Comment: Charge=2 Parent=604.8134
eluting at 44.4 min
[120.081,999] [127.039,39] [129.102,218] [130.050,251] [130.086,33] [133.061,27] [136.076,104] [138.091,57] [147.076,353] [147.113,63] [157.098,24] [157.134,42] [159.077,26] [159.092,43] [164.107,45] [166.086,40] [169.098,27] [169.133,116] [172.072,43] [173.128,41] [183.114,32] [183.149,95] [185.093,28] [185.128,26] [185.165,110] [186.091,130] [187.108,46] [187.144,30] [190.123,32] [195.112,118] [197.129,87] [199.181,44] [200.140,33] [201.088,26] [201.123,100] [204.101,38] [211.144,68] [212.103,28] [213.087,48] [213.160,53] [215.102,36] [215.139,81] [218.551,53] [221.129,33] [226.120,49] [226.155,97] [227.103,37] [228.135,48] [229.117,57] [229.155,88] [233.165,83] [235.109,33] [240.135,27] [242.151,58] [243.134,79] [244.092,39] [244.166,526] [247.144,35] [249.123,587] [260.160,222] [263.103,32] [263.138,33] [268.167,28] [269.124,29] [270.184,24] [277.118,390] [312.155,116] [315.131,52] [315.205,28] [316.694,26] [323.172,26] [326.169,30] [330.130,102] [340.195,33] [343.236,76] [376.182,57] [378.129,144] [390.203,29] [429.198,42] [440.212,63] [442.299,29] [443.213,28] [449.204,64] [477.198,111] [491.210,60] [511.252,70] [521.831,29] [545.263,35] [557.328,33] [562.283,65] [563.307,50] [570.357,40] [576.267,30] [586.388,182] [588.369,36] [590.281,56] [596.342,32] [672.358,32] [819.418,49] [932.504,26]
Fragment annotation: 120.081 imm. F; 249.123 a2; 244.166 y2; 277.118 b2; 129.102 y1-H2O; 378.129 int FDD; 477.198 int FDDV; 330.130 int DDV; 226.155 y2-H2O; 343.236 y3; 147.113 y1; 491.210 int LFDD; 819.418 y7; 429.198 int DDVV; 130.086 y1-NH3; 557.328 y5; 672.358 y6; 442.299 y4; 390.203 b3; 932.504 y8
First choice: FELFDDVVPK - high, 99%
Formula: C58H85N11O17
Calculated monoisotopic mass: 1207.6125 Da
Share of listed intensity explained: 43%
Cleavages seen: 8 of 9
Peptide ends: one end was not made by the enzyme
Order not fixed by the main ion series: F1-E2

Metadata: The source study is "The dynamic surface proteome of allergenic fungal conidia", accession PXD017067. The study profiles surface-exposed and secreted proteins of allergenic fungal conidia by trypsin shaving, comparing the Aspergillus fumigatus surface proteome across growth temperatures and germination stages, and extends the comparison to Alternaria alternata, Penicillium rubens and Cladosporium herbarum. Sample conditions: organism: Alternaria alternata; material: resting conidia. The sample was digested using trypsin. Instrument for these spectra: Q Exactive.